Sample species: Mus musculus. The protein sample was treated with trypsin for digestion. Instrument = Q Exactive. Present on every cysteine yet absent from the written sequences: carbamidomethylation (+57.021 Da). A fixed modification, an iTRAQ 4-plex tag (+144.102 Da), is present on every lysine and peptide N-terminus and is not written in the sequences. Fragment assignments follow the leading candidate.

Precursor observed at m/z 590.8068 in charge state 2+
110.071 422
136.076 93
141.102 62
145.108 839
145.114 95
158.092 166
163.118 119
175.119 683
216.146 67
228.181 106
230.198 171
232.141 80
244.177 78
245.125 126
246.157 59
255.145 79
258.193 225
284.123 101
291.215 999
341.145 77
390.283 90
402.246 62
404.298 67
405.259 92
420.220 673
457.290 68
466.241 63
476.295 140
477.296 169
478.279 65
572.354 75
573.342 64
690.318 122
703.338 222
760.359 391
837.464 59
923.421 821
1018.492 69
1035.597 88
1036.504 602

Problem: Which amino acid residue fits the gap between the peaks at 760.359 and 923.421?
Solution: For a gap of 163.062, the match is tyrosine (Y), with residue mass 163.063.

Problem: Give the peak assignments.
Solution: y1 +R = 175.12 | y4 +SAS = 420.22 | y7 +PAD = 703.34 | y8 +G = 760.36 | y9 +Y = 923.42 | b1 +I = 258.19 | b3 +YG = 478.28 | y1-NH3 = 158.09 | y2-NH3 = 245.13 | a1 = 230.20 | PAD internal = 284.12 | GPAD internal = 341.15 | imm(Y) = 136.08 | tag ion = 145.11

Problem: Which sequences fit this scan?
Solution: IYGPADSASR (near certain, 99%)

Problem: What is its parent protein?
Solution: Plexin domain-containing protein 2 (Plxdc2, Q9DC11), residues 120 to 129.

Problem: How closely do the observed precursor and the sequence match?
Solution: Referenced to the computed m/z of 590.8076, the error is -1.3 ppm.